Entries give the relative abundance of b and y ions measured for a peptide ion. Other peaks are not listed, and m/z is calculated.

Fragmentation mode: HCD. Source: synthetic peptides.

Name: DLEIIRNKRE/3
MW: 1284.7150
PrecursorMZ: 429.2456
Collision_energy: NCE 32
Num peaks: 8
229.12 7 b2
351.70 2 y5(2+)
358.16 1 b3
408.25 8 y6(2+)
464.79 45 y7(2+)
529.31 100 y8(2+)
546.30 2 y4
585.85 4 y9(2+)

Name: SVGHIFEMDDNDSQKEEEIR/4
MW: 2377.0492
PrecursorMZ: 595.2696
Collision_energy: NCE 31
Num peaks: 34
175.12 18 y1
187.11 21 b2
288.20 40 y2
321.17 1 b6(2+)
381.19 22 b4
385.70 5 b7(2+)
417.25 14 y3
494.27 23 b5
509.76 22 y8(2+)
536.90 2 y13(3+)
546.29 21 y4
567.28 21 y9(2+)
624.30 40 y10(2+)
641.34 21 b6
675.33 41 y5
680.78 1 b12(2+)
681.81 54 y11(2+)
712.32 4 y17(3+)
731.32 31 y18(3+)
739.32 100 y12(2+)
764.35 4 y19(3+)
770.38 49 b7
803.43 23 y6
804.84 42 y13(2+)
869.37 15 y14(2+)
901.42 4 b8
916.89 2 b16(2+)
931.48 8 y7
942.90 25 y15(2+)
999.44 15 y16(2+)
1018.52 11 y8
1133.54 5 y9
1247.59 3 y10
1362.61 2 y11

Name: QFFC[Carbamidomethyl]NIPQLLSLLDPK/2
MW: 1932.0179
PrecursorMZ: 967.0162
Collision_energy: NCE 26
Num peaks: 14
244.17 24 y2
276.13 7 b2
423.20 8 b3
472.28 5 y4
672.39 5 y6
785.48 7 y7
810.36 9 b6
829.45 6 y14(2+)
1123.67 100 y10
1236.76 5 y11
1350.80 6 y12
1510.83 7 y13
1657.90 9 y14
1689.87 4 b14

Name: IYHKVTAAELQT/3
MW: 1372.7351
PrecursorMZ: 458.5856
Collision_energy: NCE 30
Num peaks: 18
120.07 100 y1
248.12 2 y2
277.15 10 b2
321.19 3 b5(2+)
371.72 4 b6(2+)
407.23 8 b7(2+)
414.21 21 b3
442.75 22 b8(2+)
507.27 75 b9(2+)
542.31 11 b4
563.82 25 b10(2+)
627.85 2 b11(2+)
641.38 12 b5
742.42 5 b6
813.46 9 b7
884.50 13 b8
1013.54 43 b9
1126.63 4 b10